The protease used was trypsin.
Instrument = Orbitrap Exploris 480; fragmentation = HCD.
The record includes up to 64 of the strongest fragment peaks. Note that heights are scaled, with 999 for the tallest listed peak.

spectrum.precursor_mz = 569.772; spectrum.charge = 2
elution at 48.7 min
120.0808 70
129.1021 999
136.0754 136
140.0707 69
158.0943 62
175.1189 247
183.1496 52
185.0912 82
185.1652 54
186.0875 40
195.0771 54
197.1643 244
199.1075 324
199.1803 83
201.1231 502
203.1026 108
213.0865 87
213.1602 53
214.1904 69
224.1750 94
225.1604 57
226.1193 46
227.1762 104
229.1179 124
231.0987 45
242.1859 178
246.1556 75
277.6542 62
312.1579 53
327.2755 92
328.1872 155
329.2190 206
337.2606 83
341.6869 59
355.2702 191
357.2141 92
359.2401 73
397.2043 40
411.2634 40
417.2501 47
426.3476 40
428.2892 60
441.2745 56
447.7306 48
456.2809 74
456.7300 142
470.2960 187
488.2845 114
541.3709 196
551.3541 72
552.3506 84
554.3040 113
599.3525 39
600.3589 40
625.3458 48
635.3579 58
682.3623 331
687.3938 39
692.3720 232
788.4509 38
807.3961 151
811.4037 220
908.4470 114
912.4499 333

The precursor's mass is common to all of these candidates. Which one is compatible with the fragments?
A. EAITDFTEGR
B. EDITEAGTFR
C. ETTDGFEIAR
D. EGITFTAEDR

C, namely ETTDGFEIAR. In terms of matched b and y ions, the counts are 1 for A, 2 for B, 9 for C and 1 for D.

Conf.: 99%
Peaks accounted for:
Imm-F 120.0808
y1-NH3 158.0943
y1 175.1189
a2 203.1026
b2-H2O 213.0865
b2 231.0987
y2 246.1556
y3 359.2401
y4 488.2845
y5 635.3579
y6 692.3720
y7 807.3961
y8 908.4470